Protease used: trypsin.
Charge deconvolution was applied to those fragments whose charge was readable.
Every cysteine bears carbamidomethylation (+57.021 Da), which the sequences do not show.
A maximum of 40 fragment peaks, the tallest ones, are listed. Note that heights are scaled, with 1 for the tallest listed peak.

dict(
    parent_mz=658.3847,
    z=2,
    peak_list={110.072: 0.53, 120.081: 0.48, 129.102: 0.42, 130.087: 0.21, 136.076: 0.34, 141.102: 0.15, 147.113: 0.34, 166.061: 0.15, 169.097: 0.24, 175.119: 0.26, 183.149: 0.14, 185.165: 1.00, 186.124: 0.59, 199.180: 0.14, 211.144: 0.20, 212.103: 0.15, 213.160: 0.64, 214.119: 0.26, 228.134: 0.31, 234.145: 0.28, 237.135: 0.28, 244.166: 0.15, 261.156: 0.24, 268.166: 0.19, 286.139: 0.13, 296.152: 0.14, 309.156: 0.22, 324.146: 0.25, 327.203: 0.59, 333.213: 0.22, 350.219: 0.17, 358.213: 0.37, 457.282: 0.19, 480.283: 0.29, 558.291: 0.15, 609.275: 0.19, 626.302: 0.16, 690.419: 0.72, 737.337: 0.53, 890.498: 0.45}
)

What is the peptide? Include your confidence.
VLNVAEPLFVSK
Conf.: very high, 99%

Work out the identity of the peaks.
* 185.165 = a2
* 690.419 = y6
* 213.160 = b2
* 186.124 = internal NV-CO
* 327.203 = b3
* 120.081 = F immonium
* 890.498 = y8
* 129.102 = y1-H2O
* 358.213 = internal PLF
* 147.113 = y1
* 228.134 = internal LN
* 480.283 = y4
* 234.145 = y2
* 214.119 = internal NV
* 333.213 = y3
* 130.087 = y1-NH3
* 211.144 = internal PL
* 457.282 = internal PLFV
* 183.149 = internal PL-CO

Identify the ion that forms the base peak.
You are looking at a2 at m/z 185.165, which corresponds to the first 2 residues (VL), charge 1+, minus CO.

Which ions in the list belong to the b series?
b2 and b3.

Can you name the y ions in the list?
y1, y2, y3, y4, y6 and y8.

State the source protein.
SFRICE_004479 (SFRICE_004479, A0A2H1VAC5, Spodoptera frugiperda), residues 355 to 366.